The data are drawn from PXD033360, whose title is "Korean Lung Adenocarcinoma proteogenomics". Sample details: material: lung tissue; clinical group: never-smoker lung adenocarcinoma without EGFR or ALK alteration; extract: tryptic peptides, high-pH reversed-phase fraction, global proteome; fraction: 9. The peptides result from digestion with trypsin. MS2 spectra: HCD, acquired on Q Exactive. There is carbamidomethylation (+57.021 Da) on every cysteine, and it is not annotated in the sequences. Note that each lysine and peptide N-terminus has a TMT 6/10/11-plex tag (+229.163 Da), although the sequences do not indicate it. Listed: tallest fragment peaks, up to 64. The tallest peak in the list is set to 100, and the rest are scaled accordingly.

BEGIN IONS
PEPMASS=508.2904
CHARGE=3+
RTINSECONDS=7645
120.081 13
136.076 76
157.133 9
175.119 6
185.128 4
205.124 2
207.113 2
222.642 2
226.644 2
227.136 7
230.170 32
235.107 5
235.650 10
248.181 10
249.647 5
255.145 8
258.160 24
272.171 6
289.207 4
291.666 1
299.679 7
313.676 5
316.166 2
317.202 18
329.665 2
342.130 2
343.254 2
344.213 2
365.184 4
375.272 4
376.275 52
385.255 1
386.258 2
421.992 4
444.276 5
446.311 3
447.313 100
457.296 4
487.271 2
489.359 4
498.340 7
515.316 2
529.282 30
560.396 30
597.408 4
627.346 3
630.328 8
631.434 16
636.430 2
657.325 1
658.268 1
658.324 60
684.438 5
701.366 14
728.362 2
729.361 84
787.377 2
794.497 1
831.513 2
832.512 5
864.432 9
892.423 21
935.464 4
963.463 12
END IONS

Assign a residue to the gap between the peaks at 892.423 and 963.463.
It works out to 71.040, which fits alanine (A) (residue mass 71.037).

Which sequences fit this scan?
SPDEAYAIAK (99%)

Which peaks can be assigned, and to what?
mz,ion
376.28,y(1)
447.31,y(2)
560.40,y(3)
631.43,y(4)
794.50,y(5)
317.20,b(1)
529.28,b(3)
658.32,b(4)
729.36,b(5)
892.42,b(6)
963.46,b(7)
289.21,a(1)
386.26,a(2)
630.33,a(4)
701.37,a(5)
864.43,a(6)
935.46,a(7)
157.13,internal-AI-CO
185.13,internal-AI
207.11,internal-AY-CO
235.11,internal-AY
342.13,internal-PDE
136.08,imm(Y)
230.17,whole tag

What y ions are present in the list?
y1, y2, y3, y4 and y5.

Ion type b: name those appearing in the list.
b1, b3, b4, b5, b6 and b7.